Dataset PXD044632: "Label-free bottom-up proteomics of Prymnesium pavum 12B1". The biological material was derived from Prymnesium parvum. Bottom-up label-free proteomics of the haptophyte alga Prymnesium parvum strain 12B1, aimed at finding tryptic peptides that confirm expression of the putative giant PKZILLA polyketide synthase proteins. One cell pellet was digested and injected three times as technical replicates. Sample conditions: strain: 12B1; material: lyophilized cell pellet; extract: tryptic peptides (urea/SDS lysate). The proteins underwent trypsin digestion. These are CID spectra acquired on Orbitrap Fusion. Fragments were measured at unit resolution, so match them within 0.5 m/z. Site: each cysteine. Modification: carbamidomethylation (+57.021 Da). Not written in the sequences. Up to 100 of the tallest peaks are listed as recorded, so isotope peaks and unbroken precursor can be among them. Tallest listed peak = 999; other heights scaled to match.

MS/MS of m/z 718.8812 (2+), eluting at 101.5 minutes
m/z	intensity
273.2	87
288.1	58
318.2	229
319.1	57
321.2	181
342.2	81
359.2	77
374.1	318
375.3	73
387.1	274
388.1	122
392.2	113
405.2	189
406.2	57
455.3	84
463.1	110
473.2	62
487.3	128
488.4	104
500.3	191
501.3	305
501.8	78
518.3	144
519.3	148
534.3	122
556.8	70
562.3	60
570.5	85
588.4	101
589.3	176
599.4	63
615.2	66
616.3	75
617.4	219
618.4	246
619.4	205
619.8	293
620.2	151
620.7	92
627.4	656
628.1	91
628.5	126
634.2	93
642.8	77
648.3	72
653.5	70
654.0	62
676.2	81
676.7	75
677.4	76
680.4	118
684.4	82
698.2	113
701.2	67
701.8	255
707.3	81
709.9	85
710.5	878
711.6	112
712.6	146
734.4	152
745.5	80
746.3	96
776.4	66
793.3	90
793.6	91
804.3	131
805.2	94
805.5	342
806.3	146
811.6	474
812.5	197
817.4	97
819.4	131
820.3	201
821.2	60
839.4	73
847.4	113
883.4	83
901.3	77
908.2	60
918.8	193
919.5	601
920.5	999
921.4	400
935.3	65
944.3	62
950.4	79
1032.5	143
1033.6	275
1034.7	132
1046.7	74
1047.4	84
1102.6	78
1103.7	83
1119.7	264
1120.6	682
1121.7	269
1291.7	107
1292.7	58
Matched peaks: 374.1: y4, 487.3: y5, 588.4: y6, 919.5: y9, 1032.5: y10, 1119.7: y11, 318.2: b3, 405.2: b4, 518.3: b5, 950.4: b9, 1120.6: b11, 500.3: b5-18, 615.2: b6-18, 709.9: parent-18^2+, 375.3: y4 isotope, 406.2: b4 isotope, 1121.7: b11 isotope
First choice: GFLSIDDTTIGGLK [99%]
Modified residues: none | Theoretical neutral mass: 1435.7559 Da | Source protein: Peptidase A1 domain-containing protein (AB1Y20_022885, A0AB34JC65) | Location: 130-143 | Protein's organism: Prymnesium parvum | Observed mass: 1435.748 Da